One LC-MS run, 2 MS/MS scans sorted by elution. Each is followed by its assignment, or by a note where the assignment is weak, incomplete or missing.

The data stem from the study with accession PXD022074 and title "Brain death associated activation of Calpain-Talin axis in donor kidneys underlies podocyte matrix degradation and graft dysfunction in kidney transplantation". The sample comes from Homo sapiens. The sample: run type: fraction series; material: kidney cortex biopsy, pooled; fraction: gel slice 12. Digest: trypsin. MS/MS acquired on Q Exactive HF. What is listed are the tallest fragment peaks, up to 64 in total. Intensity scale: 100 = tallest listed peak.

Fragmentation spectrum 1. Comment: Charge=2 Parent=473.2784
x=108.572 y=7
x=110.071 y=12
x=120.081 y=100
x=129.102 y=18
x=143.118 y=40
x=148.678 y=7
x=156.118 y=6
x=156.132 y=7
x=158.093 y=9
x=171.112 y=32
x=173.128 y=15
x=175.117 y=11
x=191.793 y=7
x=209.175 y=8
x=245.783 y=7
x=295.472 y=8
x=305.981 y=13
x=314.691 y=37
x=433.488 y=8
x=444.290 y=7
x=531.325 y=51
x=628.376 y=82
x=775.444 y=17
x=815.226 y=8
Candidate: not identified
Measured neutral mass: 944.542 Da

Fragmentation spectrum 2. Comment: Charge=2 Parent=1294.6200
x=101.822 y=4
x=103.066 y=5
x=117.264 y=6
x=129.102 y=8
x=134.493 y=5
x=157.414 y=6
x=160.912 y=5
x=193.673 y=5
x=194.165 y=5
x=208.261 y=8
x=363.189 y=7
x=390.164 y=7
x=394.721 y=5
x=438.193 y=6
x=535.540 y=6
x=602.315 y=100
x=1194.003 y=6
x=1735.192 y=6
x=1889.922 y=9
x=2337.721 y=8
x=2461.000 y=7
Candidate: no peptide assigned
Measured neutral mass: 2587.225 Da